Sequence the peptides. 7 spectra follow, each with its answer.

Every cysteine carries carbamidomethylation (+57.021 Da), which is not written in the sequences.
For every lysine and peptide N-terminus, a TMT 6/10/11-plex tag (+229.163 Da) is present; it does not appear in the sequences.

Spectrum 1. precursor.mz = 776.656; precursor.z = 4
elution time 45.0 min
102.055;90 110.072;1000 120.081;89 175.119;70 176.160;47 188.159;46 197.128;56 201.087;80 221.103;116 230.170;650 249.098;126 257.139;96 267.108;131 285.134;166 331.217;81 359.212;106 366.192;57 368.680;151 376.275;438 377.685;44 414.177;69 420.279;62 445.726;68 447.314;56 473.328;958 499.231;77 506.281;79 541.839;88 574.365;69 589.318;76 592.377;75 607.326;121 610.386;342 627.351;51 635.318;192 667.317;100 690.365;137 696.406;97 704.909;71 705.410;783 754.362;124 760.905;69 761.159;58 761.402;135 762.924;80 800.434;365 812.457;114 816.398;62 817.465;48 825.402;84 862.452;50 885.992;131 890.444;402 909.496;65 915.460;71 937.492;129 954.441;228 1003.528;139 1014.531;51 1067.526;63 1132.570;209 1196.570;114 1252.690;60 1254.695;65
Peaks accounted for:
102.06,immonium E
110.07,immonium H
120.08,immonium F
201.09,int(AE)
230.17,tag ion
249.10,int(EH-H2O)
257.14,int(HF-CO)
267.11,int(EH)
285.13,int(HF)
331.22,a1
359.21,b1
376.28,y1
414.18,int(EHF)
473.33,y2
499.23,int(HFVD)
506.28,b2
541.84,y5^2
589.32,b3-H2O
592.38,y3-H2O
607.33,b3
610.39,y3
667.32,b9^2
690.37,b4-CH4SO
696.41,y8-H2O^2
705.41,y8^2
754.36,b4
761.40,b5-CH4SO
762.92,y9^2
800.43,int(PTEKD)
812.46,y10^2
825.40,b5
885.99,y11^2
890.44,b6-CH4SO
937.49,int(PTEKDH)
954.44,b6
1003.53,b7-CH4SO
1067.53,b7
1132.57,b8-CH4SO
1196.57,b8
Likeliest peptide: EFTM(ox)AEIEHFVDPTEKDHPK
Match confidence: very strong, 99%

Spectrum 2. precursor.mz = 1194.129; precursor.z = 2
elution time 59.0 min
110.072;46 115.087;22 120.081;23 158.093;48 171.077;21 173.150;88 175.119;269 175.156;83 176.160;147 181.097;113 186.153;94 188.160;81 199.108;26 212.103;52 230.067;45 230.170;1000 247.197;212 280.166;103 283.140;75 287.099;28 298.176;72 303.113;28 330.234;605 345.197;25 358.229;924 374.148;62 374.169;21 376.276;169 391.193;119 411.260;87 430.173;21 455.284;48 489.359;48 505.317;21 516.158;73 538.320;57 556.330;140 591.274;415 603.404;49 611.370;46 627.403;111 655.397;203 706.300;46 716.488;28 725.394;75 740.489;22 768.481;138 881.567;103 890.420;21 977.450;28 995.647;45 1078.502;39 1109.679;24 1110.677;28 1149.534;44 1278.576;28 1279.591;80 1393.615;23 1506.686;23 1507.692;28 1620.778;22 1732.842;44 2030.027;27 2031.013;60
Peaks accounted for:
158.09,y1-NH3
175.12,y1
181.10,int(PT-H2O)
199.11,int(PT)
230.17,tag ion
280.17,int(PTV-H2O)
298.18,int(PTV)
330.23,a1
358.23,b1
374.17,y3-NH3
391.19,y3
411.26,int(PTVL)
455.28,b2
538.32,b3-H2O
556.33,b3
591.27,y5
627.40,a4
655.40,b4
706.30,y6
740.49,a5
768.48,b5
881.57,b6
890.42,y8
977.45,y9
1078.50,y10
1109.68,b8
1110.68,b8 13C
1149.53,y11
1278.58,y12
1393.62,y13
1506.69,y14
1507.69,y14 13C
2030.03,y19
Likeliest peptide: QPTVLILDEATSALDAESER
Match confidence: very strong, 99%

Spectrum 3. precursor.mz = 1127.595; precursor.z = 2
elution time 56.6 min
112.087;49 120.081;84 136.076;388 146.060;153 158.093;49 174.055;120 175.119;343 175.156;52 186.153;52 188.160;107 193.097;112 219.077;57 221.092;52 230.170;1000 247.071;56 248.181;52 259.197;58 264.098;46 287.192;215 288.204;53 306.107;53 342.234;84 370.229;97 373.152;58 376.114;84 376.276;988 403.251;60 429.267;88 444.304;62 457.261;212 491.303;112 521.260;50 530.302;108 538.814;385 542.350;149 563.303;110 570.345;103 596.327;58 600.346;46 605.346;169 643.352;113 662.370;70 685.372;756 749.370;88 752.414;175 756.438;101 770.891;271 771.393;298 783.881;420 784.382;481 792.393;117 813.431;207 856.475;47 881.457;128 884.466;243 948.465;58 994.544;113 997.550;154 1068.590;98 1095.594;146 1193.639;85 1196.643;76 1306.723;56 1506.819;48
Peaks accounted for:
120.08,immonium F
230.17,tag ion
259.20,a1
287.19,b1
370.23,b2-CH4SO
376.28,y1
457.26,b3-CH4SO
491.30,y2
521.26,b3
570.35,b4-CH4SO
605.35,y3
685.37,b5-CH4SO
749.37,b5
752.41,y4
813.43,b6-CH4SO
881.46,y5
884.47,b7-CH4SO
948.47,b7
994.54,y6
997.55,b8-CH4SO
1068.59,b9-CH4SO
1095.59,prec-CH4SO^2
1193.64,y8
1196.64,b10-CH4SO
1306.72,y9
Likeliest peptide: GM(ox)SIDQALAQLEFNDK
Match confidence: very strong, 99%

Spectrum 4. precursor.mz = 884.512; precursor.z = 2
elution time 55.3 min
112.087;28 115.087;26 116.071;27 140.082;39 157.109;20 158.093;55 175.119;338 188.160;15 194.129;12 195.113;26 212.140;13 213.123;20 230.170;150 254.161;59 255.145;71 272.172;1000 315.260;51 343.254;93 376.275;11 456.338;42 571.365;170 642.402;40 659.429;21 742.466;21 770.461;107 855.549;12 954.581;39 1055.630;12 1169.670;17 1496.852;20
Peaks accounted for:
112.09,immonium R-NH3
157.11,y1-H2O
158.09,y1-NH3
175.12,y1
230.17,tag ion
254.16,y2-H2O
255.15,y2-NH3
272.17,y2
315.26,a1
343.25,b1
456.34,b2
571.37,b3
642.40,b4
742.47,a5
770.46,b5
954.58,b7
1055.63,b8
1169.67,b10
1496.85,b13
Likeliest peptide: LLDAQLATGGIVDPR
Match confidence: very strong, 99%

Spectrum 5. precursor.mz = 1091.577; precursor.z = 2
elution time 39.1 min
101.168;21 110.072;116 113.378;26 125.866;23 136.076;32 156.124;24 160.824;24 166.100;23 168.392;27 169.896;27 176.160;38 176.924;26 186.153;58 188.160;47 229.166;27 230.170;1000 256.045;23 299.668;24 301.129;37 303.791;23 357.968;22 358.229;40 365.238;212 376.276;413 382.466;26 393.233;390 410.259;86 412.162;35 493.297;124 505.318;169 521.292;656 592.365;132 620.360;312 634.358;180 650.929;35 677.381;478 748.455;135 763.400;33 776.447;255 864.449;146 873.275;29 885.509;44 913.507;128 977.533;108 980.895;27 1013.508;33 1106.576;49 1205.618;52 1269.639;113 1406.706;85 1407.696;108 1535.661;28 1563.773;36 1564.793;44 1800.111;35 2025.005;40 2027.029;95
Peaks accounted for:
110.07,immonium H
136.08,immonium Y
230.17,tag ion
301.13,int(HY)
365.24,a1
376.28,y1
393.23,b1
493.30,a2
505.32,y2
521.29,b2
592.37,a3
620.36,b3
634.36,y3
677.38,b4
748.46,a5
763.40,y4
776.45,b5
864.45,y5
885.51,a6
913.51,b6
977.53,y6
1106.58,y7
1205.62,b8
1269.64,y8
1406.71,y9
Likeliest peptide: YQVGVHYELTEEEK
Match confidence: very strong, 99%

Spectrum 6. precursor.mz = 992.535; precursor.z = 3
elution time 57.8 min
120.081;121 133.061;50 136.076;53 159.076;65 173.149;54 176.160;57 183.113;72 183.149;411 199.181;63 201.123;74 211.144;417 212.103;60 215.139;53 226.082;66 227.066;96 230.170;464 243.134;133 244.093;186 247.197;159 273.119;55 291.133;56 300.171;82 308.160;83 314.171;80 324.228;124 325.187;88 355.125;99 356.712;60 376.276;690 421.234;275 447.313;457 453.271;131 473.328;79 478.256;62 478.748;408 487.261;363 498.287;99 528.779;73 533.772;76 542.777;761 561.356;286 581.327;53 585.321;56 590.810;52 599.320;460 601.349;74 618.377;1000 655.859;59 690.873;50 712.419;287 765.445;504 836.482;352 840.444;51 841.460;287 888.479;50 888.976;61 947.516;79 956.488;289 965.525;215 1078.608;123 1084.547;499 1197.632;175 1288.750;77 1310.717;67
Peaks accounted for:
120.08,immonium F
230.17,tag ion
314.17,int(LEA)
324.23,int(PLL)
325.19,int(NPL)
376.28,y1
447.31,y2
453.27,int(PLLE)
498.29,b3-CH4SO
561.36,y3
601.35,y4-NH3
618.38,y4
712.42,b5-CH4SO
765.45,y5
836.48,y6
841.46,b6-CH4SO
947.52,y7-H2O
956.49,b7-CH4SO
965.53,y7
1078.61,y8
1084.55,b8-CH4SO
1197.63,b9-CH4SO
1288.75,y10
1310.72,b10-CH4SO
Likeliest peptide: M(ox)QGTLEDQIIQANPLLEAFGNAK
Match confidence: strong, 90%

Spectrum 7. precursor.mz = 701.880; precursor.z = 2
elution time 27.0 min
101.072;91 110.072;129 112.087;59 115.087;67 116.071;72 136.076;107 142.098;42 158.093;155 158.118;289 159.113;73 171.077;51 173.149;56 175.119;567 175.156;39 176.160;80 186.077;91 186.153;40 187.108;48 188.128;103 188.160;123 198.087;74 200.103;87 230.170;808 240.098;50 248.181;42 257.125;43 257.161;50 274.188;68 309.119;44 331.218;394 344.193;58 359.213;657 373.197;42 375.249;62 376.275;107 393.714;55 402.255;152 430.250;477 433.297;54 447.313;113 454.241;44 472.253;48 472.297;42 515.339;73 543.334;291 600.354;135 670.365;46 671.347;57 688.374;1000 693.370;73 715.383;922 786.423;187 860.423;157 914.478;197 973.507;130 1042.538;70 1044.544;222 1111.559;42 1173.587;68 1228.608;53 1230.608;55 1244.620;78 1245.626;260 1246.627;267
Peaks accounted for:
101.07,immonium Q
112.09,immonium R-NH3
158.09,y1-NH3
159.11,int(SV-CO)
175.12,y1
187.11,int(SV)
200.10,int(AQ)
230.17,tag ion
257.13,int(QQ)
257.16,y2-NH3
274.19,y2
331.22,a1
344.19,y3-NH3
359.21,b1
402.26,a2
430.25,b2
472.25,y4-NH3
515.34,a3
543.33,b3
600.35,b4
670.37,y6-H2O
671.35,y6-NH3
688.37,y6
693.37,prec-NH3^2
715.38,b5
786.42,b6
860.42,y8
914.48,b7
973.51,y9
1042.54,b8
1044.54,y10
1111.56,b9-H2O
Likeliest peptide: EALGDAQQSVR
Match confidence: very strong, 99%

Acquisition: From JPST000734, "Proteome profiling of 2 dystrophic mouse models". Source species: Mus musculus. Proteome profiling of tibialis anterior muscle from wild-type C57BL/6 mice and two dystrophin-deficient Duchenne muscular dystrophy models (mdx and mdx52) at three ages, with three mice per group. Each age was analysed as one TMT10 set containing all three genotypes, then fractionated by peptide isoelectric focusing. Muscle cryosections lysed in SDS, filter-aided digestion with trypsin, TMT10plex labelling, IPG-IEF pH 3.7-4.9 peptide fractionation; nanoLC C18 with DMSO/formic acid gradient, Q Exactive data-dependent top-5 HCD. Digestion protease: trypsin. Recorded with HCD fragmentation (instrument: Q Exactive).